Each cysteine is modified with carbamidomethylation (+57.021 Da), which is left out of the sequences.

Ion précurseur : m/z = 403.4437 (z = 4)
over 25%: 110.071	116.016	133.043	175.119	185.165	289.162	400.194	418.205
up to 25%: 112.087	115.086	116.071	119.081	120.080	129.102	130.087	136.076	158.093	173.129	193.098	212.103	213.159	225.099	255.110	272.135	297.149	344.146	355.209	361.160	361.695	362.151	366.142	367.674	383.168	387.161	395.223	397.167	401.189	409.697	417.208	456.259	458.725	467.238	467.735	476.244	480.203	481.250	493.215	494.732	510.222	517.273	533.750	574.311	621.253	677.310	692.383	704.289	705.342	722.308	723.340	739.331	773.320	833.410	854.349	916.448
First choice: VISHHMQTCVENR
Certainty: 99%
Other candidates: none
Theoretical neutral mass: 1609.7453 Da
Error: +0.2 ppm
Share of listed intensity explained: 62%
Bond coverage: 8 of 12
Taxon: Homo sapiens
Precursor neutral mass: 1609.746 Da
Fragment assignments: immonium H at 110.071, immonium R-NH3 at 112.087, immonium C(cam) at 133.043, y1-NH3 at 158.093, y1 at 175.119, a2 at 185.165, b2 at 213.159, int SH at 225.099, y2-NH3 at 272.135, y2 at 289.162, int HMQ at 397.167, y3-H2O at 400.194, b7++ at 417.208, y3 at 418.205, b8-H2O++ at 458.725, b8++ at 467.735, y8-H2O++ at 510.222, y4 at 517.273, b5 at 574.311, y5 at 677.310, b7 at 833.410, b8-H2O at 916.448

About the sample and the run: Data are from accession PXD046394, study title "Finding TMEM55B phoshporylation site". The sample was taken from Homo sapiens. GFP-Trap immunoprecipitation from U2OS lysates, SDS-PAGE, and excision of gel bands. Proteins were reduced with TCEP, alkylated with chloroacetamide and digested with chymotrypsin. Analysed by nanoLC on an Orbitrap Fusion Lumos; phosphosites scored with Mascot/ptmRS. Recorded for this sample: strain: U2OS; material: cells; genotype: TMEM55B wild type-GFP expression (adenovirus); extract: GFP pull-down, gel band, chymotrypsin digest. Tandem mass spectra were obtained on Orbitrap Fusion Lumos by means of HCD fragmentation.